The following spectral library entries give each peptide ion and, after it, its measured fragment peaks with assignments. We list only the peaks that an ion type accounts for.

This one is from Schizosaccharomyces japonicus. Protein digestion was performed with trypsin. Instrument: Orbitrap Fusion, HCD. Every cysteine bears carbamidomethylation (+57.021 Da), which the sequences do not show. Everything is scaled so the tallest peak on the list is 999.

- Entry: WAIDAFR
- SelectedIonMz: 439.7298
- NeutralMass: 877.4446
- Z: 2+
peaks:
[120.080,72] <immonium F>
[159.091,308] <immonium W>
[175.118,100] <y1>
[230.128,138] <a2>
[258.124,108] <b2>
[305.160,43] <y2-NH3>
[322.190,46] <y2>
[376.198,36] <y3-NH3>
[393.225,386] <y3>
[491.228,23] <y4-NH3>
[508.252,441] <y4>
[621.336,736] <y5>
[692.374,999] <y6>
Certainty: 99%

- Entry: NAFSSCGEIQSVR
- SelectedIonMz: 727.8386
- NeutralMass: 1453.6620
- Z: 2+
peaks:
[120.080,137] <immonium F>
[158.092,106] <a2>
[175.118,44] <y1>
[186.087,182] <b2>
[207.111,29] <internal-FS-CO>
[235.107,48] <internal-FS>
[248.070,35] <internal-SC>
[315.145,37] <b3-H2O>
[316.128,45] <b3-NH3>
[333.155,349] <b3>
[361.219,125] <y3>
[420.190,41] <b4>
[489.208,36] <b5-H2O>
[489.278,177] <y4>
[509.238,35] <y9-H2O^2+>
[602.361,196] <y5>
[635.295,52] <y11^2+>
[731.400,73] <y6>
[788.426,478] <y7>
[948.454,417] <y8>
[1035.486,624] <y9>
[1104.499,45] <y10-H2O>
[1122.518,999] <y10>
[1269.583,204] <y11>
Certainty: 99%